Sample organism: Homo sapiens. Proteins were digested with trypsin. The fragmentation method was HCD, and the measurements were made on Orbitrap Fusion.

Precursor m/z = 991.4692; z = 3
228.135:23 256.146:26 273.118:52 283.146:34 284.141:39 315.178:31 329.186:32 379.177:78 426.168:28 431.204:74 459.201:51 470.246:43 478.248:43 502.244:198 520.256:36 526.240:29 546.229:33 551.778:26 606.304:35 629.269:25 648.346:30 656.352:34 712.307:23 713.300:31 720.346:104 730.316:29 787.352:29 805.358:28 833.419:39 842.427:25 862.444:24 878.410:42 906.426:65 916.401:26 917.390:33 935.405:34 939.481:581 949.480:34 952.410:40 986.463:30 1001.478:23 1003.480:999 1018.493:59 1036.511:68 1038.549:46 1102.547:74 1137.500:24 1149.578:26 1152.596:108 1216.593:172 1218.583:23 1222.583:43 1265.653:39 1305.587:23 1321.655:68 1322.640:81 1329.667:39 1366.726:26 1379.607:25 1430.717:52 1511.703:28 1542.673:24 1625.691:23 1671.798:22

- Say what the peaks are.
  - y3, 379.177
- y4, 478.248
- y5, 606.304
- y6, 720.346
- y7, 906.426
- y8, 1003.480
- y8++, 502.244
- y9, 1102.547
- y9++, 551.778
- y10, 1216.593
- y11, 1329.667
- y12, 1430.717
- b3, 273.118
- b4, 459.201
- b5, 546.229
- b8, 805.358
- b9, 952.410
- b11, 1137.500
- b14, 1379.607
- b15, 1542.673
- y3-CH4SO, 315.178
- y6-CH4SO, 656.352
- y7-CH4SO, 842.427
- y8-CH4SO, 939.481
- y8-NH3, 986.463
- y8-CH4SO++, 470.246
- y9-CH4SO, 1038.549
- y10-CH4SO, 1152.596
- y12-CH4SO, 1366.726
- b6-H2O, 629.269
- b7-H2O, 730.316
- b8-H2O, 787.352
- b9-NH3, 935.405
- b16-H2O, 1625.691
- a4, 431.204
- int. IN, 228.135
- int. PW-CO, 256.146
- int. PW, 284.141
- int. TIN, 329.186
- int. PWNQ, 526.240

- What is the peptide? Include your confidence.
  1) ASNWSTTGFGQGQGYTINVPWNQVGM[+15.9949]R [confident]

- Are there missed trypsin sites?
  Zero.

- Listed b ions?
  b3, b4, b5, b8, b9, b11, b14 and b15.